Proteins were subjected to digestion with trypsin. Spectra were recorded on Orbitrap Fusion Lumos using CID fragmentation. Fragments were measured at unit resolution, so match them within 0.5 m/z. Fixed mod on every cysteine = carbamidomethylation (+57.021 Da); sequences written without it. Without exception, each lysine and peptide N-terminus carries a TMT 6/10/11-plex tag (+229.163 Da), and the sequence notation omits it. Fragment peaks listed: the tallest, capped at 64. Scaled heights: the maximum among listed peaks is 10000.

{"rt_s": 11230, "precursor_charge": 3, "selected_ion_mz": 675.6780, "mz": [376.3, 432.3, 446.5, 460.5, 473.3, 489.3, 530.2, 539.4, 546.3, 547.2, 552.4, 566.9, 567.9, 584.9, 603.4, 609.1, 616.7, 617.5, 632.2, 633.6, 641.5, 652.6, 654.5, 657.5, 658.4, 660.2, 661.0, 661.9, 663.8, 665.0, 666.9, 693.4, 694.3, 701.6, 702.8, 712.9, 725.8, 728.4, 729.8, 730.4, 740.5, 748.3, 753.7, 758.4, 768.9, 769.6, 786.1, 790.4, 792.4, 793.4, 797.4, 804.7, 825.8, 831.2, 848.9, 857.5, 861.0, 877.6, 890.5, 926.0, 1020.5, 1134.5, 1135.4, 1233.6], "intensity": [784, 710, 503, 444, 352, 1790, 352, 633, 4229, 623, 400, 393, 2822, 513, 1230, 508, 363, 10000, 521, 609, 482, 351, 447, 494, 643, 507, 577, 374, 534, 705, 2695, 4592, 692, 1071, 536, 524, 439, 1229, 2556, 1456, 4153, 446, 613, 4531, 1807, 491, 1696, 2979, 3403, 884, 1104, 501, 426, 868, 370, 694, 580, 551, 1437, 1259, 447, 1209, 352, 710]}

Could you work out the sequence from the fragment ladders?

The precursor's neutral mass is 2024.012 Da, given m/z 675.6780 and charge 3+.

The y series is read from the C-terminus and starts from water plus a proton (19.018):
y 432.3: +413.3 = a gap (residues unknown)
y 489.3: +57.0 = G
y 546.3: +57.0 = G
y 693.4: +147.1 = F
y 792.4: +99.0 = V
Remainder from the last y ion to MH+: 1232.6 = a gap (residues unknown)

b ladder from the N-terminus, baseline proton = 1.007:
b 641.5: +640.5 = a gap (residues unknown)
b 728.4: +86.9 = S
b 857.5: +129.1 = E
b 1020.5: +163.0 = Y
b 1134.5: +114.0 = a mass that would fit N, or G + G
b 1233.6: +99.1 = V

So far the sequence reads [640.5 Da]SEY[114.0 Da]VVFGG[413.3 Da], with masses in place of the unread parts.

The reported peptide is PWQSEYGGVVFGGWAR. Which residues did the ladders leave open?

The gap of 640.5 is [+229.1629]-PWQ, calculated 640.354.
The gap of 114.0 is GG, calculated 114.043.
The gap of 413.3 is WAR, calculated 413.218.
Peptide mass: 2024.011 Da (calculated).

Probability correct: 0.99
Labelled peaks:
- y3, 432.3
- y4, 489.3
- y5, 546.3
- y6, 693.4
- y7, 792.4
- y8 2+, 446.5
- y11 2+, 584.9
- b3, 641.5
- b4, 728.4
- b5, 857.5
- b6, 1020.5
- b8, 1134.5
- b8 2+, 567.9
- b9, 1233.6
- b9 2+, 617.5
- b10 2+, 666.9
- b11 2+, 740.5
- b12 2+, 768.9
- b13 2+, 797.4
- b14 2+, 890.5
- b15 2+, 926.0
- y5 iso1, 547.2
- y6 iso1, 694.3
- y7 iso1, 793.4
- b8 iso1, 1135.4